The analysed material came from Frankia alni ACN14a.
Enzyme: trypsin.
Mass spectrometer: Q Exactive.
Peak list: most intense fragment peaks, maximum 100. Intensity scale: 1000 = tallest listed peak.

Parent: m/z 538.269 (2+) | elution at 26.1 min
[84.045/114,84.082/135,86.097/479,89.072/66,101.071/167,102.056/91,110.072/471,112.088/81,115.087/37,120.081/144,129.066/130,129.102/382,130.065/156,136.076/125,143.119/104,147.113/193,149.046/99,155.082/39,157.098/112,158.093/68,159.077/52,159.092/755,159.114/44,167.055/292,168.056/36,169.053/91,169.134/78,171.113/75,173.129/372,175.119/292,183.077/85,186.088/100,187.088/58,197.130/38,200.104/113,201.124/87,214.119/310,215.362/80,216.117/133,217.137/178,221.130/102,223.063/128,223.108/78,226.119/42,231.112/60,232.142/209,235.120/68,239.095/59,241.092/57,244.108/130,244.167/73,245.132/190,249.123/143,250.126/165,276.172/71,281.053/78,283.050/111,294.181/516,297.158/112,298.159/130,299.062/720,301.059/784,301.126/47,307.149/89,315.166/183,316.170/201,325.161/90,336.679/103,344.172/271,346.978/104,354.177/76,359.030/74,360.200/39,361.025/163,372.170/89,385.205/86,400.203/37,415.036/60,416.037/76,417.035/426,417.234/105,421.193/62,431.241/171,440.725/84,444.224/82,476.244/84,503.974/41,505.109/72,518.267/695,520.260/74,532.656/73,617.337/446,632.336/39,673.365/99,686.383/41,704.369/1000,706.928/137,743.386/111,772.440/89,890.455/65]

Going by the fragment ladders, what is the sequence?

Precursor neutral mass is 1074.523 Da (m/z 538.269, charge state 2+).

y series read C-terminus first; origin at water plus a proton (19.018):
y1 175.119: +156.101 = R
y2 232.142: +57.023 = G
y3 360.200: +128.058 = Q
y4 431.241: +71.041 = A
y5 518.267: +87.026 = S
y6 617.337: +99.070 = V
y7 704.369: +87.032 = S
y8 890.455: +186.086 = W
Interval from the last y ion to the full peptide (MH+): 185.08 = a gap, perhaps A + N, or G + Q

b series, N-terminal residue first, counted from a proton (1.007):
b 129.066: +128.059 = a gap, perhaps Q, or A + G
b 186.088: +57.022 = G
b 372.170: +186.082 = W

That gives {128.059}GWSVSAQGR; these steps do not settle the rest.

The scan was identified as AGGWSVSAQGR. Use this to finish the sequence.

The gap of 128.059 is AG, calculated 128.059.
Whole peptide: calculated 1074.521 Da, measured 1074.523.

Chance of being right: 99%
Ion assignments: Q-NH3 immonium 84.045 | a_2 101.071 | R-NH3 immonium 112.088 | b_2 129.066 | a_3 158.093 | W immonium 159.092 | y_1 175.119 | b_3 186.088 | y_2 232.142 | y_7-NH3(2+) 344.172 | y_3 360.200 | b_4 372.170 | y_4 431.241 | y_5 518.267 | y_6 617.337 | y_7 704.369 | y_8 890.455